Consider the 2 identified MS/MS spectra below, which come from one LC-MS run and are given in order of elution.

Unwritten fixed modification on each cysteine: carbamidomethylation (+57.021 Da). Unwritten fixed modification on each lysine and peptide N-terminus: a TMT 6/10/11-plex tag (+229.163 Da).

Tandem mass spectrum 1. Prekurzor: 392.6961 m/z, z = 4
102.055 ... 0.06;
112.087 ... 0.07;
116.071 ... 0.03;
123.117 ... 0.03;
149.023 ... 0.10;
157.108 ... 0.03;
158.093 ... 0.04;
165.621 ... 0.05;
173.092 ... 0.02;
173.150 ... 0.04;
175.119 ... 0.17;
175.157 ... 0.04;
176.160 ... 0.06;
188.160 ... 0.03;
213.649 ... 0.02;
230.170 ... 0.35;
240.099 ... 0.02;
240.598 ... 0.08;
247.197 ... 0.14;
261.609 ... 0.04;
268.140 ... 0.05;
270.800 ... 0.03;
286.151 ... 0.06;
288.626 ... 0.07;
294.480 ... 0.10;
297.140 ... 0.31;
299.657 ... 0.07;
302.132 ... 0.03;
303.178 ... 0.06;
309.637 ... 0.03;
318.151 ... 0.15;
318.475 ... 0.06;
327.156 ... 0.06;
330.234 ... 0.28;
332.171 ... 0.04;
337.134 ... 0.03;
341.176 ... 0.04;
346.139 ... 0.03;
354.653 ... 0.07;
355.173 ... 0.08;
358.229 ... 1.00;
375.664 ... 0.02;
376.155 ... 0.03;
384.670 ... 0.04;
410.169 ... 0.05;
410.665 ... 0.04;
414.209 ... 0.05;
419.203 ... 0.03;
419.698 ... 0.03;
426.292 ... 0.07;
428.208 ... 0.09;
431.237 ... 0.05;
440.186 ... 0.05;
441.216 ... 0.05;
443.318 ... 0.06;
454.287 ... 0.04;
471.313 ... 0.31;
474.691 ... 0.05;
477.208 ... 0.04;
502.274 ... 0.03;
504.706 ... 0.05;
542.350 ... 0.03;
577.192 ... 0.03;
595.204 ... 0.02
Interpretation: QLAEEDLAQQR with a calcium ion in place of two protons (+37.947 Da); the site is not settled
Assignment confidence: 90%
Fragment ions:
102.055: imm. E
112.087: imm. R-NH3
157.108: y1-H2O+
158.093: y1-NH3+
175.119: y1+
230.170: intact tag
286.151: y2-NH3+
303.178: y2+
330.234: a1+
358.229: b1+
375.664: y6-H2O++
376.155: y6-NH3++
384.670: y6++
414.209: y3-NH3+
431.237: y3+
440.186: y7-H2O++
443.318: a2+
454.287: b2-NH3+
471.313: b2+
502.274: y4+
504.706: y8-H2O++
542.350: b3+

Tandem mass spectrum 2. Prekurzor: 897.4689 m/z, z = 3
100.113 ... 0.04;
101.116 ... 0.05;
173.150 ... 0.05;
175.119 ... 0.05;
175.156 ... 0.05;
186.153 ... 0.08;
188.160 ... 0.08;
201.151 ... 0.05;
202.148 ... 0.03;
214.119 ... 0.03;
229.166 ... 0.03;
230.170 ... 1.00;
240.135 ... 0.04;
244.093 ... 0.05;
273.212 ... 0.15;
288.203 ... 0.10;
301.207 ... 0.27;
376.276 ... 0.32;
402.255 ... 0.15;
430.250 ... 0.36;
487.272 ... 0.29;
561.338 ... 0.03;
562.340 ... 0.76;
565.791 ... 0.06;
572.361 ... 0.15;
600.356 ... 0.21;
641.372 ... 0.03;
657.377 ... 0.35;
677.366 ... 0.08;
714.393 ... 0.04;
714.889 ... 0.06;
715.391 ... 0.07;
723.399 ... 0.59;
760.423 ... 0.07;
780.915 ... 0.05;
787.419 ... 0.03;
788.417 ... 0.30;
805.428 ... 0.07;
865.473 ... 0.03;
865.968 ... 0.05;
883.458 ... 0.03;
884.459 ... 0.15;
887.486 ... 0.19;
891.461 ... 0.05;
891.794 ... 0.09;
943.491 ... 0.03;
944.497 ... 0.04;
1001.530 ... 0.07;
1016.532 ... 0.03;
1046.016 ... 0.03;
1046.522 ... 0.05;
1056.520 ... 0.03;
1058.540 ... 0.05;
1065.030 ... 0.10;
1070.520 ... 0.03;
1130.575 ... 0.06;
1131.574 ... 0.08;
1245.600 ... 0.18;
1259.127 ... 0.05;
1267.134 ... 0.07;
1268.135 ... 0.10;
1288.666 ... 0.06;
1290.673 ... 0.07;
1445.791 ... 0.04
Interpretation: AEGLGMVNEDGTVINRQN(deam)GEK
Assignment confidence: 99%
Precursor mass error: +3.8 ppm
Fragment ions:
214.119: internal VN
230.170: intact tag
244.093: internal NE
273.212: a1+
301.207: b1+
376.276: y1+
402.255: a2+
430.250: b2+
487.272: b3+
562.340: y3+
572.361: a4+
600.356: b4+
657.377: b5+
677.366: y4+
714.393: y11-H2O++
714.889: y11-NH3++
715.391: y11-NH3++ M+1
723.399: y11++
760.423: a6+
780.915: y12++
787.419: y5-H2O+
788.417: b6+
805.428: y5+
887.486: b7+
891.461: prec-H2O+++
891.794: prec-NH3+++
943.491: b16++
944.497: y6-NH3+
1001.530: b8+
1046.016: y17++
1046.522: y17++ M+1
1056.520: b18-NH3++
1058.540: y7-NH3+
1065.030: b18++
1130.575: b9+
1131.574: b9+ M+1
1245.600: b10+
1445.791: y11+

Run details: The sample was sourced from Mus musculus. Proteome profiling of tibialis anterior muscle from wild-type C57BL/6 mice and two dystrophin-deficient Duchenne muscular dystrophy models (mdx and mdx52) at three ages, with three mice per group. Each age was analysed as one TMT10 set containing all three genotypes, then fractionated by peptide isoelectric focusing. Sample conditions: strain: C57BL/6 background; material: tibialis anterior muscle; health: mixed: healthy and Duchenne muscular dystrophy models; time: 16 weeks of age; multiplexed genotypes: wild type, mdx, mdx52 (3 mice each); fraction: IEF fraction 24. Enzyme: trypsin. Precursors were fragmented using HCD; instrument: Q Exactive.